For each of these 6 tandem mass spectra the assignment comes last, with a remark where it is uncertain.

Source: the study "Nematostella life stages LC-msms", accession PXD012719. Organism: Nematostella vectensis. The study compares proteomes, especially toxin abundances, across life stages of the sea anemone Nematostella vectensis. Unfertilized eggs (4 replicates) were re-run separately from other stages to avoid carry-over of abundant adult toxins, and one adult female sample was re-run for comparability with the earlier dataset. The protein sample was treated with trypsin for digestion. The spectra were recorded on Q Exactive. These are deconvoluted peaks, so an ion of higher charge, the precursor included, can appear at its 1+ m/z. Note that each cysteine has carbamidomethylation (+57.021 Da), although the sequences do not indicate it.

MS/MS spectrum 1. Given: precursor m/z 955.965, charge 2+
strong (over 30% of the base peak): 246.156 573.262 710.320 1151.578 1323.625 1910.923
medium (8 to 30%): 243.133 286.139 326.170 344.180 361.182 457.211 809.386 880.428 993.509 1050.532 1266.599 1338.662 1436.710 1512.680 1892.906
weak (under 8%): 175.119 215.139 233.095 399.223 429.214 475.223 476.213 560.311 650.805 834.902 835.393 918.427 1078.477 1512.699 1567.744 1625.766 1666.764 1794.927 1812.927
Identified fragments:
ion	m/z
y1	175.119
y2	246.156
y4	475.223
y9	1050.532
b10	1266.599
b11	1323.625
b12	1436.710
y4-H2O	457.211
precursor	1910.923
int. GLD	286.139
int. PID	326.170
Best hit: MYQPIDLLEYGLDNAR
Probability correct: 75%
Alternatives: MYQPIDLLEYGLNDAR (15%)
These differ by one swap of neighbours.

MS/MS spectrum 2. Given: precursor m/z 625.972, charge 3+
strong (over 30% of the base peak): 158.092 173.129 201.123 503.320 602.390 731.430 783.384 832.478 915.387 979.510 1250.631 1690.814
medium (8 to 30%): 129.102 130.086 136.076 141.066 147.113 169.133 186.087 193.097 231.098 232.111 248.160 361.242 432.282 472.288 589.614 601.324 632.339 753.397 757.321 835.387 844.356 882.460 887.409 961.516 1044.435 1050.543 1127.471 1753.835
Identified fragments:
ion	m/z
y1	147.113
y2	248.160
y3	361.242
y4	432.282
y5	503.320
y6	602.390
y7	731.430
y8	832.478
y9	961.516
y16	1690.814
b2	186.087
b7	757.321
b8	844.356
b9	915.387
b10	1044.435
y1-H2O	129.102
y1-NH3	130.086
b11-H2O	1127.471
a2	158.092
int. ET	231.098
Best hit: NANDRADSAETEVAALTK
Probability correct: 99%

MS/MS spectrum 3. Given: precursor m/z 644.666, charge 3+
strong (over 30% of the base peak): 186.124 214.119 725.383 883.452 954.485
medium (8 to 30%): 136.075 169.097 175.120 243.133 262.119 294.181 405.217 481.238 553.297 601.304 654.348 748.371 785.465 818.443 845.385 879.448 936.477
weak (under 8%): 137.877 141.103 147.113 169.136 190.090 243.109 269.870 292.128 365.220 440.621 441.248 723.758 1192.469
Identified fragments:
ion	m/z
y1	147.113
y2	294.181
y3	365.220
y5	553.297
y6	654.348
y7	725.383
y9	883.452
y10	954.485
b2	214.119
b8	879.448
y10-H2O	936.477
b6-NH3	601.304
b7-NH3	748.371
a2	186.124
int. FN	262.119
int. GSF	292.128
int. GSFL	405.217
Best hit: NVGSFLFNVASAATSTAFK
Probability correct: 99%

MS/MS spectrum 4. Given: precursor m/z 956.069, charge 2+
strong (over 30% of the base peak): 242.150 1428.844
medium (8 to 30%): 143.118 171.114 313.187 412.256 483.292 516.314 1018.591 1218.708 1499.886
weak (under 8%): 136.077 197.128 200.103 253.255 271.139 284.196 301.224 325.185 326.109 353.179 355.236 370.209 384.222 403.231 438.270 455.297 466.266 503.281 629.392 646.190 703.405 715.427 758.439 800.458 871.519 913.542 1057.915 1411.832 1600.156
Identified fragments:
ion	m/z
y3	403.231
y4	516.314
y5	629.392
y6	758.439
y7	871.519
y8	1018.591
y10	1218.708
y12	1428.844
y13	1499.886
b2	171.114
b3	284.196
b4	412.256
b5	483.292
b5-NH3	466.266
a2	143.118
a5	455.297
int. QA	200.103
int. LQ	242.150
int. LQA	313.187
int. ILQ	355.236
int. LQQ	370.209
Best hit: AVLQAPISLFLEILQQK
Probability correct: 99%

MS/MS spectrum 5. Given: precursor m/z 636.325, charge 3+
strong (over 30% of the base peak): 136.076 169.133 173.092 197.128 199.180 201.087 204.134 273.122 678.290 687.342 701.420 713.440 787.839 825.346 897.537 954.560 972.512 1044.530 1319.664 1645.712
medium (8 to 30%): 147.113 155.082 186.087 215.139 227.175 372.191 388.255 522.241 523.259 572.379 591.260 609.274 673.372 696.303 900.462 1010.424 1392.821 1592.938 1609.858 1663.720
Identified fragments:
ion	m/z
y1	147.113
y2	204.134
y4	388.255
y6	572.379
y7	701.420
y9	897.537
y10	954.560
b5	522.241
b6	609.274
b7	696.303
b8	825.346
b10	1010.424
b6-H2O	591.260
b7-H2O	678.290
Best hit: HVNGNSSEQGPVEAIAIGK
Probability correct: 99%

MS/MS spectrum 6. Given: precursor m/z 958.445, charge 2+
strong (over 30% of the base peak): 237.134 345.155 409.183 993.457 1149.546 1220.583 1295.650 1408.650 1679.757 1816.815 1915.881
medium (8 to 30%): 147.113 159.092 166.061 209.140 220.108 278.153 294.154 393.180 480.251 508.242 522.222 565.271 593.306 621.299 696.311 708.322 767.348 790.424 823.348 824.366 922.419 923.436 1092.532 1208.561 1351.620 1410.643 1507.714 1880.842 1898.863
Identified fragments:
ion	m/z
y1	147.113
y2	278.153
y3	393.180
y4	522.222
y6	708.322
y7	823.348
y8	922.419
y9	993.457
y10	1092.532
y11	1149.546
y12	1220.583
y13	1351.620
y14	1408.650
y15	1507.714
y17	1679.757
y18	1816.815
b2	237.134
b3	294.154
b4	409.183
b6	565.271
b7	696.311
b8	767.348
b9	824.366
b10	923.436
b13	1208.561
a2	209.140
precursor	1915.881
Best hit: VHGDVGMAGVAVDSVEDMK
Probability correct: 99%